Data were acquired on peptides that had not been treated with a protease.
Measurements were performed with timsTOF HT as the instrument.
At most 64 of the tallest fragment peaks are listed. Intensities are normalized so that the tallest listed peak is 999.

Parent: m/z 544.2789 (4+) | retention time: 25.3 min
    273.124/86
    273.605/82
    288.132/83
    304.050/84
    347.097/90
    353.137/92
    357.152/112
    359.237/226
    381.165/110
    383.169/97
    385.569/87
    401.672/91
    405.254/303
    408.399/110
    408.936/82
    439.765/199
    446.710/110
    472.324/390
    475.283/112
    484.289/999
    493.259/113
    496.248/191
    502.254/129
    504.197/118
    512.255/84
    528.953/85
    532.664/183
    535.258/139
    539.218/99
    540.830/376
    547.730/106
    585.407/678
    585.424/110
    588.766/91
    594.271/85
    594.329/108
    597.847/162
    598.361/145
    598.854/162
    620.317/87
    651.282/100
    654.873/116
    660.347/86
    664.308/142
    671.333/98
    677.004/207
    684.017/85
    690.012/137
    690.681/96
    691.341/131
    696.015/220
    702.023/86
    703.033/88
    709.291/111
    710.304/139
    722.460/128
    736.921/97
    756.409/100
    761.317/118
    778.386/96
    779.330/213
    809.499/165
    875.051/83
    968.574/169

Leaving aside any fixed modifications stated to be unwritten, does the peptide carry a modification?
No, none to report.

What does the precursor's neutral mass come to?
The neutral mass is 2173.086 Da, from (m/z − 1.00728) × 4.

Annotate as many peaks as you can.
359.24 y3 +RLA; 472.32 y4 +L; 585.41 y5 +L; 722.46 y6 +H; 809.50 y7 +S; 405.25 y7 2+; 484.29 y9 2+ +GT; 540.83 y10 2+ +L; 597.85 y11 2+ +N; 654.87 y12 2+ +N; 535.26 b5; 664.31 b6 +E; 779.33 b7 +D; 547.73 b10 2+ +SNN; 475.28 y9-H2O 2+; 761.32 b7-H2O; 381.17 b7-H2O 2+; 539.22 b10-NH3 2+; 383.17 int. GTSH

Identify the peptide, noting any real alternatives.
AGSRYEDSNNLGTSHLLRLA
Assignment confidence: near certain

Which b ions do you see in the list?
b5, b6, b7 and b10.

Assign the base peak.
Peak m/z 484.289 -> y9 2+: the last 9 residues (GTSHLLRLA), charge 2+.